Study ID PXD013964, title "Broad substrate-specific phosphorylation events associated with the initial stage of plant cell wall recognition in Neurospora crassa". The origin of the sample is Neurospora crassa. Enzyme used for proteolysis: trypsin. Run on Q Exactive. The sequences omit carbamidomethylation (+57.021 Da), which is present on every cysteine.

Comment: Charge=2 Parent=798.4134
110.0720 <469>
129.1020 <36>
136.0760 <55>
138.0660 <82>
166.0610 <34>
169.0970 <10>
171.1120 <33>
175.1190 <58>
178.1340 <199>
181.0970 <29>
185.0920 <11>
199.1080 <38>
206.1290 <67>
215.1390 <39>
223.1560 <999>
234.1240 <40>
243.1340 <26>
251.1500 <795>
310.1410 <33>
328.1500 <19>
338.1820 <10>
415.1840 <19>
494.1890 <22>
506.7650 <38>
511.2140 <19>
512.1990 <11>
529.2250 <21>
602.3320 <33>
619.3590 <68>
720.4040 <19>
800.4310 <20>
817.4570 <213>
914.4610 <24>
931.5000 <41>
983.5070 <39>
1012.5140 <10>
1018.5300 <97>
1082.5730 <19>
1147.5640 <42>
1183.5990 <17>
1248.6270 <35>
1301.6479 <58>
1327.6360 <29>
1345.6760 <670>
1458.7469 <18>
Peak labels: a2 at 223.1560, b2 at 251.1500, y12 at 1345.6760, immonium H at 110.0720, y7 at 817.4570, y9 at 1018.5300, y5 at 619.3590, y1 at 175.1190, immonium Y at 136.0760, y10 at 1147.5640, y8 at 931.5000, internal PT at 199.1080, y11 at 1248.6270, internal PT-CO at 171.1120, internal PTE-H2O at 310.1410, y5-NH3 at 602.3320, internal PT-H2O at 181.0970, internal PTESN at 529.2250, y7-NH3 at 800.4310, internal PTE at 328.1500, internal PTES at 415.1840, y6 at 720.4040, y13 at 1458.7469, internal PA at 169.0970, y2 at 338.1820
Putative peptide: HLPTESNPTPALYR, probability 99%
Modified residues: none; Chemical formula: C71H110N20O22; Calculated mass: 1594.8104 Da; Share of listed intensity explained: 82%; Backbone bonds with an ion: 11 of 13; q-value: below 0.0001; Protein match: 60S ribosomal protein L20 (NCU08389, V5IQT8); Location: 13-26; Organism: Neurospora crassa; Precursor neutral mass: 1594.812 Da; Residues whose order the peaks leave open: P10-L12